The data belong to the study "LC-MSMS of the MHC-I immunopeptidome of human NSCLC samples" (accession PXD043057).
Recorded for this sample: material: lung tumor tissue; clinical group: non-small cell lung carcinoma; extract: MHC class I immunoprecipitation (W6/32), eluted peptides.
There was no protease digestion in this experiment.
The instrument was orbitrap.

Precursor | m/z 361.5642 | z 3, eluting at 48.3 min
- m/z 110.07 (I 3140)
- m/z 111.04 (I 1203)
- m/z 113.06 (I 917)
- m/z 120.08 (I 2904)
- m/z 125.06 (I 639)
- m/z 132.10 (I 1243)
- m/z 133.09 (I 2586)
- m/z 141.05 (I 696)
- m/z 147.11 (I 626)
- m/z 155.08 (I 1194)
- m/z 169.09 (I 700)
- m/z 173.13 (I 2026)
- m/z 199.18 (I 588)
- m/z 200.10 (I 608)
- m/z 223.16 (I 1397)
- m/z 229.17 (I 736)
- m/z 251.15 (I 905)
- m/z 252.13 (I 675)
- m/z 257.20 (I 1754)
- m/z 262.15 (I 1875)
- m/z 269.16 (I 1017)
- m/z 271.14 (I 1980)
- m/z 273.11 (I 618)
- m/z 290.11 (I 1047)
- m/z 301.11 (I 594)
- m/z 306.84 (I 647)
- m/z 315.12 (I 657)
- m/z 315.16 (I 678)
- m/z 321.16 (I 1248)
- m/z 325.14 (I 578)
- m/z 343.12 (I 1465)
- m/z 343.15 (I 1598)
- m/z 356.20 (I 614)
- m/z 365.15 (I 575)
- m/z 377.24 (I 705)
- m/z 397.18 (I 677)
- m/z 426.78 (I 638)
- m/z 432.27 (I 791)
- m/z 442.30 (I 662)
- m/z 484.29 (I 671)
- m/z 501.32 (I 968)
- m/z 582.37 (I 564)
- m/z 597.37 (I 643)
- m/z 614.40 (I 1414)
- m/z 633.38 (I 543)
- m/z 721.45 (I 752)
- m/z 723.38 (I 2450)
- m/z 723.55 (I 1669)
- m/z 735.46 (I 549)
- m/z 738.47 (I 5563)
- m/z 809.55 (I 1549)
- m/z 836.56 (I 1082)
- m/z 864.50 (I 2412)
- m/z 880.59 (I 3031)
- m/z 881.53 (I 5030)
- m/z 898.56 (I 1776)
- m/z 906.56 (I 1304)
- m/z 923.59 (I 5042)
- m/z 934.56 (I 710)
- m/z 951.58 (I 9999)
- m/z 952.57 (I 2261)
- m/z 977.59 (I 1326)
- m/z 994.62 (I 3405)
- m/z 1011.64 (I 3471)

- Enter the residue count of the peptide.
  Residue count: 9.

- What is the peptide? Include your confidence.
  AQRILRVNL (98%)

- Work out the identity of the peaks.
  b8 951.58; b6 738.47; a8 923.59; y8 1011.64; y8-17 994.62; y5 614.40; y1 132.10; y4 501.32; b6-17 721.45; b8-17 934.56; y4-17 484.29; y7^2+ 442.30; y5-17 597.37; b3 356.20; b2 200.10; b5 582.37

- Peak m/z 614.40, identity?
  That's y5 at m/z 614.40, in other words the last 5 residues (LRVNL), charge 1+.

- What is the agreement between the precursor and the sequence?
  The m/z calculates to 361.5646, so the error is -1.1 ppm.

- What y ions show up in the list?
  y1, y4, y5, y7 and y8.

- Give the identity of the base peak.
  The peak at m/z 951.58 is b8: the first 8 residues (AQRILRVN), charge 1+.